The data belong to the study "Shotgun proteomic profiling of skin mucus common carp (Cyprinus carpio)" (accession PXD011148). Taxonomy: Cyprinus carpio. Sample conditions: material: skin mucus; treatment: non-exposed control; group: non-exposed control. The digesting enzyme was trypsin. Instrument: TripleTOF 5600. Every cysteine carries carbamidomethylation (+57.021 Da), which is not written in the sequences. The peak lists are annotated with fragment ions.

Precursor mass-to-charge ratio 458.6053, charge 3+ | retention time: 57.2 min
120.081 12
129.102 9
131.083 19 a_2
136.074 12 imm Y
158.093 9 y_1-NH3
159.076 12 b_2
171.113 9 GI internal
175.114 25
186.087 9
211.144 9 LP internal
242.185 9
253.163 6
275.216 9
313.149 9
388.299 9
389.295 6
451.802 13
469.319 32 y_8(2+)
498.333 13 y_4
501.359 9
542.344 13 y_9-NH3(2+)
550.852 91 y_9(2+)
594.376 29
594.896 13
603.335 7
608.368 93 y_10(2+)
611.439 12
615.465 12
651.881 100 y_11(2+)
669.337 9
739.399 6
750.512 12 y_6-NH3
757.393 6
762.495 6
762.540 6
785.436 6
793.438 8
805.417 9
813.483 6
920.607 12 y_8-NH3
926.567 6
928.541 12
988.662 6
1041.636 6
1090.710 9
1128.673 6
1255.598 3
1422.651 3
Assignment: ASDYGIRLPILR
Assignment confidence: strong, 90%
Not ruled out: none found
Calculated mass: 1372.7827 Da
Precursor error: +8.3 ppm
Share of listed intensity explained: 58%
Cleavages seen: 5 of 11
Protein: Malectin (mlec, A0A8C2EPR3)
Location: 68-79